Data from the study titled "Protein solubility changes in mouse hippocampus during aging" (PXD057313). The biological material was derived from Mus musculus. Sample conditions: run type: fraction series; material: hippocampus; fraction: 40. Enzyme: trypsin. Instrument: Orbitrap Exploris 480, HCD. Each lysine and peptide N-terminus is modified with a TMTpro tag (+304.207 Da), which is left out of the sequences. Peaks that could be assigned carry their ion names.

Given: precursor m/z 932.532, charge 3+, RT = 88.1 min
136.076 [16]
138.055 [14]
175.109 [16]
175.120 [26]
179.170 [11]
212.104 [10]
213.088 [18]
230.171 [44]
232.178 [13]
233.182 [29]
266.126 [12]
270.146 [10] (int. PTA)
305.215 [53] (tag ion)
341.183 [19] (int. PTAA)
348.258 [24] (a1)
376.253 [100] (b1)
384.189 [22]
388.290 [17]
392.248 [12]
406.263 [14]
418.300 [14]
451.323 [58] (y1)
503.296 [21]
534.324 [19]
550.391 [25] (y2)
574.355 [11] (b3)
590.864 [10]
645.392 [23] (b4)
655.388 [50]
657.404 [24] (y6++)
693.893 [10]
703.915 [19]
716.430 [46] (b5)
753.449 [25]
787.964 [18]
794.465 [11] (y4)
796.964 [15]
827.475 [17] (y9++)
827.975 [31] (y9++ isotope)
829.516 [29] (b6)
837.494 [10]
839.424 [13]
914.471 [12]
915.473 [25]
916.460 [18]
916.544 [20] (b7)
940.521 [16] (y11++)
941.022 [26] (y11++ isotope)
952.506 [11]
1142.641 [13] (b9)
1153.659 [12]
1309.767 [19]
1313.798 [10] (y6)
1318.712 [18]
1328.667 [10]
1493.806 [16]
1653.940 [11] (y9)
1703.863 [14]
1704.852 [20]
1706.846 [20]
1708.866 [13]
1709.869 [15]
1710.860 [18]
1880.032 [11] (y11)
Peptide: APTAALSPEPQDSKEDVK, 0.99
Mods: only the fixed ones
Formula: C104[13C]21H206N24[15N]6O40
Intensity explained: 44%
Bonds covered: 11 of 17
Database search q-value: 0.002